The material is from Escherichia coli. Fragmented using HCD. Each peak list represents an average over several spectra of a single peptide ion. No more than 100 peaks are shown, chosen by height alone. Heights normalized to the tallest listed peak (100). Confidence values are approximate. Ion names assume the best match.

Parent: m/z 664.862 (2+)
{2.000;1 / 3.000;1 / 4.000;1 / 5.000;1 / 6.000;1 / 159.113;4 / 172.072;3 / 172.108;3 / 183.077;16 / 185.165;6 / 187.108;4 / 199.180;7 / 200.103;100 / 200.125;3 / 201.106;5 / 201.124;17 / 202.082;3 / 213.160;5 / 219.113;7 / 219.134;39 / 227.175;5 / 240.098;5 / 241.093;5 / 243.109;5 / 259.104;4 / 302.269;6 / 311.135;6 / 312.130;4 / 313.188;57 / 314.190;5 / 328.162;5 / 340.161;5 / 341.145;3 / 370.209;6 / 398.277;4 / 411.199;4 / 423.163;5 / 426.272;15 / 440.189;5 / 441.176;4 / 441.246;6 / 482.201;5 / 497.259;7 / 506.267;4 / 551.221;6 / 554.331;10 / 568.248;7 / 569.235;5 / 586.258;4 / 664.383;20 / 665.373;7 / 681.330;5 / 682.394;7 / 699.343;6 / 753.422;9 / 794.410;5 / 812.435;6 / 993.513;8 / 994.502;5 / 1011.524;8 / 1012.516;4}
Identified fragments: y2 +LS 219.134; b2 +AQ 200.103; b3 +I 313.188; b4 +I 426.272; b5 +Q 554.331; b6 +Q 682.394; b7 +A 753.422; b10 +GNS 1011.524; y2-18 201.124; b2-17 183.077; b10-18 993.513; b10-17 994.502; a2 172.108; a4 398.277; int(SV-28) 159.113; int(GN) 172.072; int(VL-28) 185.165; int(SV) 187.108; int(II-28) 199.180; int(NS) 202.082; int(VL) 213.160; int(II) 227.175; int(GNS-18) 241.093; int(AGN) 243.109; int(GNS) 259.104; int(QQA) 328.162; int(IQQ) 370.209; int(IQQA) 441.246; b2+i 201.106; b3+i 314.190; b10+i 1012.516
Suggested sequence: AQIIQQAGNSVLS
Confidence in the match: 99%
Modified residues: none
Matched intensity: 73%
Order taken from the database: A1-Q2, G8-S10, L12-S13